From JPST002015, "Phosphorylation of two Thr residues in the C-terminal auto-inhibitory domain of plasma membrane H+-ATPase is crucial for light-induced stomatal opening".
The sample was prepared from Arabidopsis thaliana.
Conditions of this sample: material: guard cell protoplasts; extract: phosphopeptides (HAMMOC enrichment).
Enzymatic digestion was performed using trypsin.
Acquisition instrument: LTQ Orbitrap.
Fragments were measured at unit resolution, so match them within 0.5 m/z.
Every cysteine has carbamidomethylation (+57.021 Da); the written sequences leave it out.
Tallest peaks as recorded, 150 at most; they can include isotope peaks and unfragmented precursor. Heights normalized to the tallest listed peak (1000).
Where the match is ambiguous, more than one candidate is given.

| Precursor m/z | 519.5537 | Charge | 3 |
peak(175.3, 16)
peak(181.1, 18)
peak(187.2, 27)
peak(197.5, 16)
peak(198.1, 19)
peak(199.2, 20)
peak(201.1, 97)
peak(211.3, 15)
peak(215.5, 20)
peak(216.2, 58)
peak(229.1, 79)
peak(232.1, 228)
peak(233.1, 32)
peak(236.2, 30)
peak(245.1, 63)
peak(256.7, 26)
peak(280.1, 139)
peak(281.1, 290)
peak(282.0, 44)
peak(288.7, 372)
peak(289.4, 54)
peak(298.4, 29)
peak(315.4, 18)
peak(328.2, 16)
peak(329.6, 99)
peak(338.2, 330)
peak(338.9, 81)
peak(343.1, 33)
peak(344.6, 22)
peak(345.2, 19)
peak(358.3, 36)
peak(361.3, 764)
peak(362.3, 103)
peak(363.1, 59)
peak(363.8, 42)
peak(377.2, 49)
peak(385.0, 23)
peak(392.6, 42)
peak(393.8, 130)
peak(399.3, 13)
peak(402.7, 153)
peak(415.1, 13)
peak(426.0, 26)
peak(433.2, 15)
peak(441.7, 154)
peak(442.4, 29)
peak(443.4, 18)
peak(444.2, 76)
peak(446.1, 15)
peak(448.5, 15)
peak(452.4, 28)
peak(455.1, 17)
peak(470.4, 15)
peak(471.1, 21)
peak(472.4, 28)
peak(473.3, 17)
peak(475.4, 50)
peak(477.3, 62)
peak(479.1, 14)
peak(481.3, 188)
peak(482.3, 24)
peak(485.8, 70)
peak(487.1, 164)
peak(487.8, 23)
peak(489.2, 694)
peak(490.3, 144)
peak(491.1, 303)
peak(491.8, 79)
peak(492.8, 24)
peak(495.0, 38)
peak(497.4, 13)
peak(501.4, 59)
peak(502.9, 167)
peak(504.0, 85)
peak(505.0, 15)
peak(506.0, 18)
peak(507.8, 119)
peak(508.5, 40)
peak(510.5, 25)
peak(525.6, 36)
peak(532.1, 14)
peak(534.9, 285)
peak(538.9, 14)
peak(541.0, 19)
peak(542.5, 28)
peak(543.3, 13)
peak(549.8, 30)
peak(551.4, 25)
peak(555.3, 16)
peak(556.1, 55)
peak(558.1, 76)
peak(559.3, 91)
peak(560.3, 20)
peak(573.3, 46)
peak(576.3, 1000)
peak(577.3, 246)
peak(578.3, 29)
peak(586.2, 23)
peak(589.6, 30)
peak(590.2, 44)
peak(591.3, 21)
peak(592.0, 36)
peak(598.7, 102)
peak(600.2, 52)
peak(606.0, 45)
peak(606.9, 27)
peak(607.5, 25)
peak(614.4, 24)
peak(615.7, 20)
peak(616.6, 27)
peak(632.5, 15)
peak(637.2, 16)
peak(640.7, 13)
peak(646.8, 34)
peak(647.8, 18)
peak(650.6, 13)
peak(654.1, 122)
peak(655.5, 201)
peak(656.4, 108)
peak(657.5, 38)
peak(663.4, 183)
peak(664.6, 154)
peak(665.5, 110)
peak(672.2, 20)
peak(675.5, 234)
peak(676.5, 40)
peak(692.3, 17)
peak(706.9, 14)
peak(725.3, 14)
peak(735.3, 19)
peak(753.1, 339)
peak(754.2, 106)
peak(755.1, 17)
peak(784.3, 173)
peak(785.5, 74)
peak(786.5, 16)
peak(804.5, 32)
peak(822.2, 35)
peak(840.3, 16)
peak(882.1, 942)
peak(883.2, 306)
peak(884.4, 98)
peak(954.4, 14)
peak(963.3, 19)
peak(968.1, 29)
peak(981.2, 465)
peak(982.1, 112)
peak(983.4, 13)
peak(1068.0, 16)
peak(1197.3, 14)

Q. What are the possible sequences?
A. DIES(ph)EVEVSQEGR
Assignment confidence: 99%
Close rivals: none in contention

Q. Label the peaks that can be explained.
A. {"576.3": "y5", "882.1": "b7", "361.3": "y3", "489.2": "y4", "981.2": "b8", "288.7": "y5^2", "753.1": "b6", "338.2": "y6^2", "883.2": "b7 M+1", "491.1": "b8^2", "534.9": "b9^2", "577.3": "y5 M+1", "675.5": "y6", "232.1": "y2", "663.4": "b11^2", "784.3": "b7-H3PO4", "487.1": "p-H3PO4^3", "664.6": "y11^2", "441.7": "b7^2", "402.7": "y7^2", "490.3": "y4 M+1", "393.8": "y7-H2O^2", "654.1": "b5", "507.8": "y9-H2O^2", "982.1": "b8 M+1", "754.2": "b6 M+1", "362.3": "y3 M+1", "598.7": "b10^2", "201.1": "a2", "559.3": "y5-NH3", "229.1": "b2", "785.5": "b7-H3PO4 M+1", "556.1": "b5-H3PO4", "600.2": "y10^2", "676.5": "y6 M+1", "358.3": "b3", "343.1": "y3-H2O", "804.5": "y7", "452.4": "y8^2", "560.3": "y5-NH3 M+1"}

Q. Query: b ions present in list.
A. b2, b3, b5, b6, b7, b8, b9, b10 and b11.

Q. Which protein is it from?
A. Acyl-CoA-binding domain-containing protein 4 (ACBP4, Q9MA55), residues 512 to 524 (shared; other genes: 4).

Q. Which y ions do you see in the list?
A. y2, y3, y4, y5, y6, y7, y8, y10 and y11.